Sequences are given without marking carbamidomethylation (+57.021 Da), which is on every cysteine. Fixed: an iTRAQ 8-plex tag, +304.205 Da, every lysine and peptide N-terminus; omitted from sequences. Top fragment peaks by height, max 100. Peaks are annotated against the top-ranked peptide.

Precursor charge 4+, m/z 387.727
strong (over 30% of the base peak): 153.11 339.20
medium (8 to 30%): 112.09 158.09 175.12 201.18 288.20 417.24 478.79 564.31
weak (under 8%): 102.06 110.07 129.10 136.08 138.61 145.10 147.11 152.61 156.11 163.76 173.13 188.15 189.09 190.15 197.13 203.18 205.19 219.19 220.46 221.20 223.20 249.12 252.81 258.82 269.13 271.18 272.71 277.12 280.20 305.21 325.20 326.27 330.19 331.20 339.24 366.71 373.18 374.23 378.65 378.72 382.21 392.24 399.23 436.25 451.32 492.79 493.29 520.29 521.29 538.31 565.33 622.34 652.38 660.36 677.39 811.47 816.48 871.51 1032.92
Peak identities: 175.12 = y1; 288.20 = y2; 417.24 = y3; 564.31 = y4; 392.24 = b1; 521.29 = b2; 677.39 = b3; 339.20 = b3^2; 436.25 = b5^2; 492.79 = b6^2; 158.09 = y1-NH3; 271.18 = y2-NH3; 399.23 = y3-H2O; 660.36 = b3-NH3; 330.19 = b3-H2O^2; 378.72 = b4-H2O^2; 493.29 = a2; 102.06 = imm. E; 112.09 = imm. R-NH3; 305.21 = cleaved tag
Shortlist:
1. SERPPIFEIR - 0.99
Modifications: only the fixed ones | Formula: C63[13C]7H114N19[15N]O19 | Bonds covered: 8 of 9 | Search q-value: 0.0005 | Stretches of unproven order: none

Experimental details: The origin of the sample is Capra hircus. Sample details: strain: Anhui white goat; material: ovary; itraq mix: prepubertal and pubertal ovaries. Digestion enzyme: trypsin. The mass spectrometer used for acquisition was Q Exactive HF.